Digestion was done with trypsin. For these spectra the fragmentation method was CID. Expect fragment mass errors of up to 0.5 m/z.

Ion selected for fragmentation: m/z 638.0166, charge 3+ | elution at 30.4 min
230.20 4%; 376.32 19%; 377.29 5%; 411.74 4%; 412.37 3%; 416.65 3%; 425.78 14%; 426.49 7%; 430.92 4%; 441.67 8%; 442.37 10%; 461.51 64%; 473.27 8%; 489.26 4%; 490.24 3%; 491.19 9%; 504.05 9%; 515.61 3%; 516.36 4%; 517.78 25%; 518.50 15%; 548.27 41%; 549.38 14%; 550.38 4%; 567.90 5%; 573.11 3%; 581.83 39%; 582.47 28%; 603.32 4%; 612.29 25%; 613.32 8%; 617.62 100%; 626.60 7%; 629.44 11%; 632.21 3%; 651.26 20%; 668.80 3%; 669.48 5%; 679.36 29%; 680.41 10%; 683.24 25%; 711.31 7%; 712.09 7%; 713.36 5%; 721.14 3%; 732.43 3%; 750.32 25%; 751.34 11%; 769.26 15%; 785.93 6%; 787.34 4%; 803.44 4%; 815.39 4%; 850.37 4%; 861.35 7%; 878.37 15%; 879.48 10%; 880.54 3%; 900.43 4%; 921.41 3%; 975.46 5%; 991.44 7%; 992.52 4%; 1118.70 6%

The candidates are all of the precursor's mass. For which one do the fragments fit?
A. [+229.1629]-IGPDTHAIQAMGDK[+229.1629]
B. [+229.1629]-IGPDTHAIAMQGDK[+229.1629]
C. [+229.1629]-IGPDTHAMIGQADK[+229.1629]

A

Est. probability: 99%
Identified fragments: y1 at 376.32 | y1 iso1 at 377.29 | b6(2+) at 425.78 | b7(2+) at 461.51 | y2-18 at 473.27 | y2 at 491.19 | b8(2+) at 517.78 | y3 at 548.27 | y3 iso1 at 549.38 | b9(2+) at 581.83 | b4 at 612.29 | b4 iso1 at 613.32 | b10(2+) at 617.62 | y10(2+) at 651.26 | y4 at 679.36 | y4 iso1 at 680.41 | b11(2+) at 683.24 | b12(2+) at 711.31 | b5 at 713.36 | y5-18 at 732.43 | y5 at 750.32 | y5 iso1 at 751.34 | b13(2+) at 769.26 | b6 at 850.37 | y6-17 at 861.35 | y6 at 878.37 | y6 iso1 at 879.48 | b7 at 921.41 | y7 at 991.44 | y7 iso1 at 992.52